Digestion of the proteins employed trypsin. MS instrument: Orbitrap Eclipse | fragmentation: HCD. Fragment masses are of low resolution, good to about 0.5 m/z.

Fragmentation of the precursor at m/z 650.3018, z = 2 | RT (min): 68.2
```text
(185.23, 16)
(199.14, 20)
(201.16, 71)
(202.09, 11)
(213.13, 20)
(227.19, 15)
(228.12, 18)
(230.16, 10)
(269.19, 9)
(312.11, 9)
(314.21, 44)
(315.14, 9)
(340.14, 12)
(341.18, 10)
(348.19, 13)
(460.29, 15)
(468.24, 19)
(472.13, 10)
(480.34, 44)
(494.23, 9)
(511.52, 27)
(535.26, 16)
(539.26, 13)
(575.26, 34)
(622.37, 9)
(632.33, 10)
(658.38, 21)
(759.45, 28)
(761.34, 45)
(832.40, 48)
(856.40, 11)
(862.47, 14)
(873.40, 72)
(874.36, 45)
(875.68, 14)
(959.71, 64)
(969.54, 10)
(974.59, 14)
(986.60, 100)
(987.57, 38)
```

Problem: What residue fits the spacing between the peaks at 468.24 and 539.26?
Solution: A gap of 71.02 fits alanine (A), residue mass 71.04.

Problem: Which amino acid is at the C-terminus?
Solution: R = arginine.

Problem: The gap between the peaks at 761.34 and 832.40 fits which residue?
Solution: The observed gap, 71.06, agrees with the residue mass of alanine (A), 71.04.

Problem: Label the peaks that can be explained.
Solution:
m/z 460.29: y(4)
m/z 575.26: y(5)
m/z 761.34: y(6)
m/z 832.40: y(7)
m/z 340.14: b(3)
m/z 468.24: b(4)
m/z 539.26: b(5)
m/z 213.13: a(2)
m/z 312.11: a(3)

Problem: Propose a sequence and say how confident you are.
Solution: (-17.03)-QEVQAWDGEVR [firm, 99%]

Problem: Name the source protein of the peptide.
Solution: Ubiquitin carboxyl-terminal hydrolase 5 (Usp5, P56399), residues 164 to 174.

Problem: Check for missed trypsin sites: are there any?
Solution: None were missed.

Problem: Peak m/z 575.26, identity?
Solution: Ion: y(5). m/z: 575.26. Corresponds to the last 5 residues (DGEVR), charge 1+.

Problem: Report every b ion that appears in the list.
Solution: b3, b4 and b5.